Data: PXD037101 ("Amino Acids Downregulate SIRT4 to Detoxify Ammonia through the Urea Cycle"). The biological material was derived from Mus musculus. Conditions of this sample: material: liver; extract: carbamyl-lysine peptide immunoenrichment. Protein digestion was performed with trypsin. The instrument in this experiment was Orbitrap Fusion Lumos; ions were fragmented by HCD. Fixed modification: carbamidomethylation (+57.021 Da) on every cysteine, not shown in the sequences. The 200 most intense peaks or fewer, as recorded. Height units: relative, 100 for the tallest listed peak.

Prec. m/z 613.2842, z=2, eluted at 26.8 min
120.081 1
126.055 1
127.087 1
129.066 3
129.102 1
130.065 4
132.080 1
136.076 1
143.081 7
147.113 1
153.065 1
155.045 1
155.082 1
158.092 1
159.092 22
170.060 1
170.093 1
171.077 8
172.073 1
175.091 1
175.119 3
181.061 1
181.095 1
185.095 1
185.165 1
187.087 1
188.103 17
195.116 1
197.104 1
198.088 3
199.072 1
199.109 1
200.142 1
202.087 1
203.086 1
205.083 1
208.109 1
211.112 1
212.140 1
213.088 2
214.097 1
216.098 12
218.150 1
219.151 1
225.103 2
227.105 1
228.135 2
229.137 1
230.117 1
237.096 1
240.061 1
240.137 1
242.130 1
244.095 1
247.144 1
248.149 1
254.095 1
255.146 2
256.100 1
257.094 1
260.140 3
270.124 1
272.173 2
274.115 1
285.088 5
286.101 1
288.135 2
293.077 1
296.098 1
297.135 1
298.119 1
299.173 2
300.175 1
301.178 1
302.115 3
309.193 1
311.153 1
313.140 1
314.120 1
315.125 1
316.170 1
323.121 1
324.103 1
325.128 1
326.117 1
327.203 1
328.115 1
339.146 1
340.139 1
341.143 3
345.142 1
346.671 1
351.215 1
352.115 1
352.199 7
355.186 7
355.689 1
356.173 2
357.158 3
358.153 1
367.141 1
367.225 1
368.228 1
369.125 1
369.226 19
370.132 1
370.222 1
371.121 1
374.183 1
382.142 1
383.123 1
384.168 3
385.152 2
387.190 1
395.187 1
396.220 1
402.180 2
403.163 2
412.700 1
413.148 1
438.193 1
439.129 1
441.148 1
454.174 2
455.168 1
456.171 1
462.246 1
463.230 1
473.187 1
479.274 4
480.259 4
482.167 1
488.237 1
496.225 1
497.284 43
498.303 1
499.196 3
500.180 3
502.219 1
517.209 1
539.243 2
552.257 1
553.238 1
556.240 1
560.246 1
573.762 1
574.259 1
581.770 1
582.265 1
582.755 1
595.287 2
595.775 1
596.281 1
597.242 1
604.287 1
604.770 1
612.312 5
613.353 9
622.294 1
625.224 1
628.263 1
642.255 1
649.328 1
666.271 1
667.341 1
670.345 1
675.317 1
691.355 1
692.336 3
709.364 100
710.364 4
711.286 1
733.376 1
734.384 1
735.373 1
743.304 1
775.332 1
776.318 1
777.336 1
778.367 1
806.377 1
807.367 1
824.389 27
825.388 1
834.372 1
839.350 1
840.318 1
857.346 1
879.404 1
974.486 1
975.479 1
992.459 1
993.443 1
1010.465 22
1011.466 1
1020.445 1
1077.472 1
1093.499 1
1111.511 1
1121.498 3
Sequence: NTWDPDQPPR (confidence 0.99)
Molecular formula: C53H76N16O18 | Calculated monoisotopic mass: 1224.5523 Da | Mass error: +1.2 ppm | Intensity explained: 74% | Bonds covered: 8 of 9 | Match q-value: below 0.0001 | Protein: Cytochrome P450 2D10 (Cyp2d10, P24456) | Organism: Mus musculus | Residues whose order the peaks leave open: P5-D6
Explained peaks: y6 = 709.364, y4 = 497.284, y7 = 824.389, immonium W = 159.092, y8 = 1010.465, y3 = 369.226, a2 = 188.103, b2 = 216.098, y6 2+ = 355.186, y3-NH3 = 352.199, y4-NH3 = 480.259, y6 isotope = 710.364, y4-H2O = 479.274, y1 = 175.119, int. TW-CO = 260.140, int. WD = 302.115, b2-H2O = 198.088, b3-H2O = 384.168, b4-H2O = 499.196, b4-NH3 = 500.180, y6-NH3 = 692.336, int. TWD = 403.163, y2 = 272.173, b3 = 402.180, int. TW = 288.135, y2-NH3 = 255.146, int. DP = 213.088, b3-NH3 = 385.152, y5-NH3 = 595.287, y8 isotope = 1011.466, b4 = 517.209, y7 isotope = 825.388, int. TW-H2O = 270.124, y7-NH3 = 807.367, y3-H2O = 351.215, int. DPDQ = 456.171, b2-NH3 = 199.072, y8-NH3 = 993.443, y7-H2O = 806.377, y6-H2O = 691.355, precursor-H2O 2+ = 604.287, y6-NH3 2+ = 346.671, int. DPD = 328.115, y9 = 1111.511, y7 2+ = 412.700, int. DQ = 244.095, y1-NH3 = 158.092, y6 2+ isotope = 355.689, b7-NH3 = 840.318, b7 = 857.346, y8-H2O = 992.459, a3 = 374.183, precursor-NH3 2+ = 604.770, y9-H2O = 1093.499